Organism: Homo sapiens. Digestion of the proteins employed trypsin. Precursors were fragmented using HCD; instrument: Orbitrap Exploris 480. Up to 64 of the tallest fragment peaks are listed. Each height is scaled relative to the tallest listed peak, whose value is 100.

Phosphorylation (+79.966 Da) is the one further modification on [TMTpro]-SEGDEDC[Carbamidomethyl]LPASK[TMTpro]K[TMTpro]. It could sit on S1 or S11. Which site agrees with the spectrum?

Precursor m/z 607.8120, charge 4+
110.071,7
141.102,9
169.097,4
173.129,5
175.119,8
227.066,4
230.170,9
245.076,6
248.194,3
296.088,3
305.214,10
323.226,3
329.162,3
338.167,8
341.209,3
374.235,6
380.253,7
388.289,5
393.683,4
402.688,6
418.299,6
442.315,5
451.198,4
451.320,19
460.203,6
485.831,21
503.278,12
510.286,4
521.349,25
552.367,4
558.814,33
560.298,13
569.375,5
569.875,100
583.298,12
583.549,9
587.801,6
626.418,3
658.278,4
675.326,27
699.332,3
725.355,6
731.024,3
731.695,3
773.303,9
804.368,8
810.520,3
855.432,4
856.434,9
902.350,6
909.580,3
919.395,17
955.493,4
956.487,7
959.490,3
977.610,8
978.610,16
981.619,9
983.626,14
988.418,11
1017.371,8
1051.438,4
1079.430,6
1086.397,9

Supporting ion data: y3^2+ at 485.831, y4^2+ at 521.349 and y5^2+ at 569.875. Fit: S1, not S11. It is on S1, making the peptide [TMTpro]-S[Phospho]EGDEDC[Carbamidomethyl]LPASK[TMTpro]K[TMTpro].

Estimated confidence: firm, 99%
Annotation:
569.875  y5^2+
675.326  b4-98
521.349  y4^2+
485.831  y3^2+
451.320  y1
919.395  b6-98
560.298  b3-98
503.278  b2-98
305.214  whole tag
773.303  b4
141.102  int. PA-28
1017.371  b6
804.368  b5-98
380.253  y5^3+
245.076  int. DE
1079.430  b7-98
902.350  b5
442.315  y2^2+
169.097  int. PA
658.278  b3
227.066  int. DE-18
626.418  y6^2+